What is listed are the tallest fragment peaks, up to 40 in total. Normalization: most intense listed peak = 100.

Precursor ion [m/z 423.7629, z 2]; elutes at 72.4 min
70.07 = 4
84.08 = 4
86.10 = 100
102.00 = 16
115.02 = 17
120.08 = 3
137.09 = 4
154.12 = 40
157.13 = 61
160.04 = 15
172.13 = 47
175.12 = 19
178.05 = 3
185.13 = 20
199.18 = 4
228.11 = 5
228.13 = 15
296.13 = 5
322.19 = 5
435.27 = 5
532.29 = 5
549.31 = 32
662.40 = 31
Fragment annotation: immonium L/I at 86.10, immonium F at 120.08, a2 at 157.13, y1 at 175.12, b2 at 185.13, internal LN at 228.13, y2 at 322.19, y3 at 435.27, y4-17 at 532.29, y4 at 549.31, y5 at 662.40
Shortlist: {"ALLNLFR": "firm, 99%"}
Modified residues: none
Chemical formula: C40H67N11O9
Cleavages seen: 5 of 6
Measured neutral mass: 845.511 Da
Residues the ladder does not order: A1-L2

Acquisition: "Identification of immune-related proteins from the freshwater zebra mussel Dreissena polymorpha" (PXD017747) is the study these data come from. The sample was prepared from Dreissena polymorpha. For digestion, trypsin was used. The experiment used Q Exactive HF as its mass spectrometer.